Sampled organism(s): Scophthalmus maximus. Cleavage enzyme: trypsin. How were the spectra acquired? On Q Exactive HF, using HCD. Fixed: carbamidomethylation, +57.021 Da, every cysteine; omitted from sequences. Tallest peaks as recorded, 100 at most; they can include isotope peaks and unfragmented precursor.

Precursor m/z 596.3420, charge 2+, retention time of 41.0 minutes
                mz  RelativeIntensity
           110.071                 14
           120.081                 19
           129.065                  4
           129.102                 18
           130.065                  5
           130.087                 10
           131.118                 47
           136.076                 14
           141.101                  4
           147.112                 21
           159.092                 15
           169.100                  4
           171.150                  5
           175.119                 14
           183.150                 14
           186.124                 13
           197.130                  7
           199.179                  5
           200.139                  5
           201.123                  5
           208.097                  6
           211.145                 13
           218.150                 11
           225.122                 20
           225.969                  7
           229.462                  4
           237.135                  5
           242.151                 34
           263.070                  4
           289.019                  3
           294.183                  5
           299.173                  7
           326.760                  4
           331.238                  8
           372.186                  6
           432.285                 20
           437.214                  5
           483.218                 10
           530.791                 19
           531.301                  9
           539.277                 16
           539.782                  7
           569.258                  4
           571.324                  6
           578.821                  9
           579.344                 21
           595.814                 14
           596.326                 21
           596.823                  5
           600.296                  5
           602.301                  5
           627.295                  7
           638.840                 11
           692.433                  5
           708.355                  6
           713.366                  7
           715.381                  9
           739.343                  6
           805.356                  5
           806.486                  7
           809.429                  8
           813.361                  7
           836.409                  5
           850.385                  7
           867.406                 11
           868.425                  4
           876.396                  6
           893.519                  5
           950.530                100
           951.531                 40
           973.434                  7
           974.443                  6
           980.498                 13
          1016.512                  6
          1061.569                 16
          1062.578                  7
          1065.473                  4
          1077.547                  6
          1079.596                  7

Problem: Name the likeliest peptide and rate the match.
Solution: LQGSNIFTIAK
P(correct): 0.99

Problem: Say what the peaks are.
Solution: 120.081 is immonium F, 129.102 is y1-H2O, 130.087 is y1-NH3, 147.112 is y1, 200.139 is y2-H2O, 201.123 is y2-NH3, 218.150 is y2, 225.122 is b2-NH3, 242.151 is b2, 299.173 is b3, 331.238 is y3, 432.285 is y4, 483.218 is b5-NH3, 530.791 is y10-H2O++, 579.344 is y5, 692.433 is y6, 806.486 is y7, 893.519 is y8, 950.530 is y9, 951.531 is y9 iso1, 1061.569 is y10-NH3, 1062.578 is y10-NH3 iso1
Likely interfering peptide: LPIQAVCDFK [z=2] - 211.145 is b2, 294.183 is y2, 739.343 is y6, 867.406 is y7, 980.498 is y8, 1077.547 is y9